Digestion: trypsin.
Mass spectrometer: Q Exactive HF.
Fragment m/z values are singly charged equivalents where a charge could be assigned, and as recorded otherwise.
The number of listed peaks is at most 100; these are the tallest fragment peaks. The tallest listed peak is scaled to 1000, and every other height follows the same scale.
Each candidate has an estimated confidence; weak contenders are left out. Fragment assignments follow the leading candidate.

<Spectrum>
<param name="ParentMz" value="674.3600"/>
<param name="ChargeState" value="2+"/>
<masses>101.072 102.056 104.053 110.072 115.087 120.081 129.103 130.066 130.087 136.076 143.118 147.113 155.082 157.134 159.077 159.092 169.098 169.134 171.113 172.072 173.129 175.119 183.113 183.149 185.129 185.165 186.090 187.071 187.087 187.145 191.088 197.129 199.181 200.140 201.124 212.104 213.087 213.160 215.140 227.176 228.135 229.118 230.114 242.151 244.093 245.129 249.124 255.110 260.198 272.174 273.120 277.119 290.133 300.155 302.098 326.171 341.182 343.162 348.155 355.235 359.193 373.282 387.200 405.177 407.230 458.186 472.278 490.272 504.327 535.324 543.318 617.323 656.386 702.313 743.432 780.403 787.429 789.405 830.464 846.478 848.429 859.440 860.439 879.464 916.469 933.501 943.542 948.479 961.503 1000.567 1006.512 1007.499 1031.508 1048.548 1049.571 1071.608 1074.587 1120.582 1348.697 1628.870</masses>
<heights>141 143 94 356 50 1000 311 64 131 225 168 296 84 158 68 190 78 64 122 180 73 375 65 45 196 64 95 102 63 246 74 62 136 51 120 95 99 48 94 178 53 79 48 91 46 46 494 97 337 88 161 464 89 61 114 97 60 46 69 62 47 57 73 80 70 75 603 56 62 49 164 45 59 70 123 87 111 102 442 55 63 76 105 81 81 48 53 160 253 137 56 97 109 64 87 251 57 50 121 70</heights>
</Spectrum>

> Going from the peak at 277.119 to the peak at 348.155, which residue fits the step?
A difference of 71.036 is observed; it matches alanine (A), residue mass 71.037.

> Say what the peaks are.
m/z 147.113: y1 +K
m/z 260.198: y2 +L
m/z 472.278: y4 +PD
m/z 543.318: y5 +A
m/z 743.432: y7 +SL
m/z 830.464: y8 +S
m/z 943.542: y9 +I
m/z 1000.567: y10 +G
m/z 1071.608: y11 +A
m/z 277.119: b2 +FE
m/z 348.155: b3 +A
m/z 405.177: b4 +G
m/z 129.103: y1-H2O
m/z 130.087: y1-NH3
m/z 249.124: a2
m/z 242.151: internal AGI
m/z 326.171: internal PDL
m/z 359.193: internal SSLA
m/z 102.056: immonium E
m/z 120.081: immonium F

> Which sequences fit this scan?
FEAGISSLAPDLK, probability 99%